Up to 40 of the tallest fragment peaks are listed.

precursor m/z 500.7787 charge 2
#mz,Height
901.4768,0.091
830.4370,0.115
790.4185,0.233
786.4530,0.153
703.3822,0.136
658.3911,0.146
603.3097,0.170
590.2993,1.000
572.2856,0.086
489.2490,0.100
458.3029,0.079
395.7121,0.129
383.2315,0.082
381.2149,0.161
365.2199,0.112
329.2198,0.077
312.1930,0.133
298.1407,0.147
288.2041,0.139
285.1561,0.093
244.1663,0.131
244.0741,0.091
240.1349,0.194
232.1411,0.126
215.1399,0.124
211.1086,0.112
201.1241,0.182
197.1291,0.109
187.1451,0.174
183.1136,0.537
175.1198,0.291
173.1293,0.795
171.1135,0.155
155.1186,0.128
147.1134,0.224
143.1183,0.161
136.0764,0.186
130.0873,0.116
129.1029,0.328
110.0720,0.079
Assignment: VANLGNLGDK 0.99
Mods: none
Chemical formula: C42H73N13O15
Theoretical neutral mass: 999.5349 Da
Cleavages seen: 5 of 9
Stretches of unproven order: G5-D9
Peak labels: {"129.1029": "y1-H2O", "130.0873": "y1-NH3", "143.1183": "a2", "147.1134": "y1", "171.1135": "b2", "285.1561": "b3", "381.2149": "b4-NH3", "603.3097": "y6", "830.4370": "y8", "901.4768": "y9"}

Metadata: Cleaved with trypsin. Note that the data were acquired on Q Exactive HF-X with HCD fragmentation.